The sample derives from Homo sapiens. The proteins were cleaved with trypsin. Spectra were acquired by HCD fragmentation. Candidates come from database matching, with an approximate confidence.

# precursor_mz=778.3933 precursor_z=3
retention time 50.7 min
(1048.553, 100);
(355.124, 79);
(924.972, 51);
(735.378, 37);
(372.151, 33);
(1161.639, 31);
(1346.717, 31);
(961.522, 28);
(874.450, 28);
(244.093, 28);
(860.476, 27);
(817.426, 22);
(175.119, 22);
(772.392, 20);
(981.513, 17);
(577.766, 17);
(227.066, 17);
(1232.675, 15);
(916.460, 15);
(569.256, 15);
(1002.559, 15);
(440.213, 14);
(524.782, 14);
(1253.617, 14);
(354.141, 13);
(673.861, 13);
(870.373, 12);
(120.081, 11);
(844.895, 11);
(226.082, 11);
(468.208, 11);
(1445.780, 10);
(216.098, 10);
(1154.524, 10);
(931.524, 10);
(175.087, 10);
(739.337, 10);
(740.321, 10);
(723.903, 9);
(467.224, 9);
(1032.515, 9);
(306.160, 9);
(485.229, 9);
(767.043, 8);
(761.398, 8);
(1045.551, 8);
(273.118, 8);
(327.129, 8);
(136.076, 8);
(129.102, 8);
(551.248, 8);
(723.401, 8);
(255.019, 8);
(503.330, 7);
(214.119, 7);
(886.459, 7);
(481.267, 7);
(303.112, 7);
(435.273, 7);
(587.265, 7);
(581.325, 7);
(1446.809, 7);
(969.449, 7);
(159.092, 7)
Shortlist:
  QDQITNGMVNAISTGNWSLKR, 0.99
Modifications: none
Formula: C98H161N31O33S
Error: -0.6 ppm
Share of listed intensity explained: 76%
Backbone bonds with an ion: 14 of 20
Source protein: DNA-directed RNA polymerase III subunit RPC2 (POLR3B, Q9NW08)
Order taken from the database: Q1-D2, G7-M8, G15-W17, S18-K20
Peak assignments: y9 (1048.553); b3-NH3 (355.124); y17(2+) (924.972); b3 (372.151); y10 (1161.639); y12 (1346.717); y8 (961.522); y16(2+) (874.450); b2 (244.093); y7 (860.476); y15(2+) (817.426); y1 (175.119); prec-H2O(3+) (772.392); y18(2+) (981.513); b2-NH3 (227.066); y11 (1232.675); y17-NH3(2+) (916.460); b5-NH3 (569.256); y9(2+) (524.782); b3-H2O (354.141); y12(2+) (673.861); b8-H2O (870.373); b2-H2O (226.082); b4-NH3 (468.208); y13 (1445.780); a2 (216.098); b11-H2O (1154.524); b7-H2O (739.337); b7-NH3 (740.321); y13(2+) isotope (723.903); b4-H2O (467.224); y19(2+) (1045.551); int. TNG (273.118); y13(2+) (723.401); y4 (503.330); int. VN (214.119); y8(2+) (481.267); int. NGM (303.112); y10(2+) (581.325); b9-H2O (969.449); imm W (159.092)